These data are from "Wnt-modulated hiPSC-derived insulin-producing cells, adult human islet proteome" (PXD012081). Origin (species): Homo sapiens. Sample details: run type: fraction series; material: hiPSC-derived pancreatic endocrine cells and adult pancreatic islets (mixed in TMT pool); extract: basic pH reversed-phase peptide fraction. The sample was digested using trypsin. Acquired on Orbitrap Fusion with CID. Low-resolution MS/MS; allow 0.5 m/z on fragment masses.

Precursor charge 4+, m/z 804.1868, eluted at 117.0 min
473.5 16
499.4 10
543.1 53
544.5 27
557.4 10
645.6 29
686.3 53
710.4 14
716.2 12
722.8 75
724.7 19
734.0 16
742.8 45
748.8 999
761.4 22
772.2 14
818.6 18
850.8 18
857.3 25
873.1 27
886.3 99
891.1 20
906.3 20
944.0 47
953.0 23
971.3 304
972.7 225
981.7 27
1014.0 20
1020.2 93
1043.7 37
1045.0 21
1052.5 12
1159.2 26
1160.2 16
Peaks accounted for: b4 645.6 | y11++ 722.8 | b17+++ 748.8 | y7 761.4 | b15++ 886.3 | y23+++ 891.1 | y25+++ 953.0 | y15++ or y9 971.3
Candidate sequences:
1. [+229.1629]-QGETPGASSDLNRLDK[+229.1629]DPIYVGGLPR (high)
PTMs: a TMT 6/10/11-plex tag on the N-terminus and a TMT 6/10/11-plex tag on K16
Formula: C134[13C]8H231N37[15N]2O45
Precursor error: -0.4 ppm
Intensity explained: 63%
Bonds covered: 6 of 25
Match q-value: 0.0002
Protein's organism: Homo sapiens
Neutral mass: 3212.718 Da